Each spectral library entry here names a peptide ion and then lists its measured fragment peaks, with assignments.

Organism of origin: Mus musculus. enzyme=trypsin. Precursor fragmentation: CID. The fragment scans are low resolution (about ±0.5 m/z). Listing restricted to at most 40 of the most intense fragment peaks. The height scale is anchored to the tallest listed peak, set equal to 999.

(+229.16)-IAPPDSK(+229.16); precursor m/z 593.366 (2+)
772.2/999 <y5>,
414.3/856 <b2>,
463.2/823 <y2>,
723.3/695 <b5>,
843.5/544 <y6>,
343.3/418 <b1>,
526.6/307,
584.3/204 <parent-H2O++>,
386.6/196 <y5++>,
230.2/188,
558.4/149,
568.7/142,
1028.3/135,
355.0/131,
315.3/126 <a1>,
675.3/111 <y4>,
773.2/108 <y5 isotope>,
578.3/99 <y3>,
581.3/84,
1031.5/75,
571.9/72,
673.3/71,
464.2/69 <y2 isotope>,
724.2/69 <b5 isotope>,
923.3/66,
956.4/63,
587.4/57,
415.1/55 <b2 isotope>,
567.4/53,
513.1/50,
1030.5/48,
560.5/47,
342.2/44,
511.2/38 <b3>,
561.7/37,
571.1/36,
1029.5/35,
514.4/35,
760.3/34,
746.2/32
Chance of being right: 98%

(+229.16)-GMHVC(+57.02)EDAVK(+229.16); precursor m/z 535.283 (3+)
529.9/999 <b7++>,
526.9/857,
470.1/630,
376.2/625 <y1>,
655.3/600,
565.4/589 <b8++>,
531.1/582,
407.4/513 <b5++>,
615.3/351,
520.6/311 <b7-H2O++>,
521.6/299,
476.3/298,
493.2/292,
416.3/263,
582.9/258,
437.3/226,
475.2/221 <y2>,
472.4/220 <b6++>,
566.2/216,
555.0/151 <b3>,
546.1/147 <y3>,
662.1/144,
739.1/143,
377.2/139 <y1 isotope>,
562.2/135,
654.1/126 <b4>,
589.3/121,
661.1/121 <y4>,
332.4/121,
579.6/111,
790.1/103,
556.1/97,
525.7/95,
547.2/92,
646.4/90,
663.1/88,
710.2/85,
601.1/84,
427.1/82,
712.1/81
Chance of being right: 99%